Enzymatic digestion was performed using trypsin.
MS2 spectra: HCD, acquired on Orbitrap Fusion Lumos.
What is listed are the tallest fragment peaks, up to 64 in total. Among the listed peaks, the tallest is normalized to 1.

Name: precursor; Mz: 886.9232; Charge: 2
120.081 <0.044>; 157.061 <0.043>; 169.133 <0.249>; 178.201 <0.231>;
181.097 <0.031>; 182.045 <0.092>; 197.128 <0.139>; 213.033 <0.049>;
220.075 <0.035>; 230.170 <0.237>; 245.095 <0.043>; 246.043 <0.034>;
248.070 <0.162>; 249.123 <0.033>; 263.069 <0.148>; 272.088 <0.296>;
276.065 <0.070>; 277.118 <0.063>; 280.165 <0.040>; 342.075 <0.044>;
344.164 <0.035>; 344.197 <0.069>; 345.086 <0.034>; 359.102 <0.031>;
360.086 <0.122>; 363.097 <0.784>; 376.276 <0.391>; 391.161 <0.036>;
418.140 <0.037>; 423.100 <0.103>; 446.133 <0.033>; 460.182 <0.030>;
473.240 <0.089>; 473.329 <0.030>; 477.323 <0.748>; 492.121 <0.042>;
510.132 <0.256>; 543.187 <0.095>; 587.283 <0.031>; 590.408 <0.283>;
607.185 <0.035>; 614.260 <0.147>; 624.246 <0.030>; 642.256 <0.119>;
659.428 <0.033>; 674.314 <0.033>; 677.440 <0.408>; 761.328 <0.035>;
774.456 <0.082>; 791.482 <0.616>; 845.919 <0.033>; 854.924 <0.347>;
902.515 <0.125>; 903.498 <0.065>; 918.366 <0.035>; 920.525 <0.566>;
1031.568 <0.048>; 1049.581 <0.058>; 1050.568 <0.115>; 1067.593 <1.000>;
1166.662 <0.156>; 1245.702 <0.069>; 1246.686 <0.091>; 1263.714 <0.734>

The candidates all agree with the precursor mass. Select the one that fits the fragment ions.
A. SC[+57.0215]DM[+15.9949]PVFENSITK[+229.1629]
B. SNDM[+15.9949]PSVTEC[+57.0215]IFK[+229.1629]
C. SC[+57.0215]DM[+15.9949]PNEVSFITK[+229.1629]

Selected: A, SC[+57.0215]DM[+15.9949]PVFENSITK[+229.1629]. Matched b and y ions: 13 for A, 1 for B and 9 for C.

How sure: very strong, 99%
Fragment matches:
376.276,y1
477.323,y2
590.408,y3
677.440,y4
791.482,y5
920.525,y6
1067.593,y7
1166.662,y8
1263.714,y9
248.070,b2
363.097,b3
510.132,b4
607.185,b5
659.428,y4-H2O
774.456,y5-NH3
902.515,y6-H2O
903.498,y6-NH3
1049.581,y7-H2O
1050.568,y7-NH3
1245.702,y9-H2O
1246.686,y9-NH3
345.086,b3-H2O
446.133,b4-CH4SO
492.121,b4-H2O
543.187,b5-CH4SO
642.256,b6-CH4SO
918.366,b8-CH4SO
220.075,a2
854.924,precursor-CH4SO++
169.133,int(PV-CO)
197.128,int(PV)
245.095,int(M[+15.9949]P)
249.123,int(FE-CO)
263.069,int(DM[+15.9949])
276.065,int(C[+57.0215]D)
277.118,int(FE)
344.164,int(M[+15.9949]PV)
344.197,int(PVF)
391.161,int(FEN)
423.100,int(C[+57.0215]DM[+15.9949])
473.240,int(PVFE)
587.283,int(PVFEN)
674.314,int(PVFENS)
120.081,Imm-F
230.170,intact tag